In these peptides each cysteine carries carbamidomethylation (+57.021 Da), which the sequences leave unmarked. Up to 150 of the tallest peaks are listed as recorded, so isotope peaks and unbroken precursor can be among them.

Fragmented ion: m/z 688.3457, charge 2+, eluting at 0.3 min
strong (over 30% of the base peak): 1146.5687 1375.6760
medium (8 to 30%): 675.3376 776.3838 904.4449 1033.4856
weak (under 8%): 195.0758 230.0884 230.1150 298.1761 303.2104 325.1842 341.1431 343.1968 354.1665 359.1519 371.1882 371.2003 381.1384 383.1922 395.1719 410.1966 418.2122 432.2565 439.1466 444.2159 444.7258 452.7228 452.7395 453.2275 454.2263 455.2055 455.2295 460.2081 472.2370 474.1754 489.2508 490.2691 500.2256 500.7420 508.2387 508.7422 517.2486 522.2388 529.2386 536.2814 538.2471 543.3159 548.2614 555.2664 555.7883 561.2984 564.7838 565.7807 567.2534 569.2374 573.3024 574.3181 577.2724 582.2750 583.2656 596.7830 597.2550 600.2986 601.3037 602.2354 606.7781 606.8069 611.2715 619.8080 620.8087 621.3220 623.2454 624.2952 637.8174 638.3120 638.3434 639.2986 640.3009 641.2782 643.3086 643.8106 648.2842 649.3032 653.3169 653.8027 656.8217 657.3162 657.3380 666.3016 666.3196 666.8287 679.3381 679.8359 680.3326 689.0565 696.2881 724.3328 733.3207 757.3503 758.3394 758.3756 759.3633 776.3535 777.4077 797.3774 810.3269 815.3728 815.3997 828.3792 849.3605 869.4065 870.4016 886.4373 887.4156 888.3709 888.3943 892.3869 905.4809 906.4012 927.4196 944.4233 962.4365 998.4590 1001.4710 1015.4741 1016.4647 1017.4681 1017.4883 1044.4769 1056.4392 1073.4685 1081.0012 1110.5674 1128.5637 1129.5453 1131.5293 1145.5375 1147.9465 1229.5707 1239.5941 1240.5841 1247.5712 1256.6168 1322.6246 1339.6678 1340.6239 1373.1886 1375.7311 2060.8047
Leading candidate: TQIEQTNEERK (confident, 99%)
Mods: none | Molecular formula: C55H94N18O23 | Calculated mass: 1374.6739 Da | Mass error: +2.1 ppm | Matched intensity: 79%
Peak assignments:
230.1150  b2
303.2104  y2
325.1842  b3-H2O
341.1431  int EQT-H2O
343.1968  b3
359.1519  int EQT
371.1882  int QIE
432.2565  y3
444.2159  y7-NH3++
452.7228  y7++
453.2275  y7++ isotope
454.2263  b4-H2O
455.2055  b4-NH3
472.2370  b4
508.2387  y8-H2O++
508.7422  y8-H2O++ isotope
517.2486  y8++
561.2984  y4
564.7838  y9-H2O++
582.2750  b5-H2O
583.2656  b5-NH3
600.2986  b5
601.3037  b5 isotope
606.7781  b10-NH3++
637.8174  y10++
657.3380  y5-H2O
675.3376  y5
679.3381  parent-H2O++
679.8359  parent-NH3++
680.3326  parent-NH3++ isotope
758.3756  y6-H2O
759.3633  y6-NH3
776.3838  y6
797.3774  b7-H2O
815.3728  b7
886.4373  y7-H2O
887.4156  y7-NH3
904.4449  y7
944.4233  b8
1015.4741  y8-H2O
1016.4647  y8-NH3
1017.4681  y8-NH3 isotope
1033.4856  y8
1056.4392  b9-NH3
1073.4685  b9
1128.5637  y9-H2O
1129.5453  y9-NH3
1146.5687  y9
1229.5707  b10
1256.6168  y10-H2O
1375.6760  parent

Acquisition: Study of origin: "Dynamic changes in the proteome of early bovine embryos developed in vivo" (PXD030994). Material from Bos taurus was analysed. Proteins were proteolysed with trypsin. Measurements were performed with timsTOF Pro as the instrument.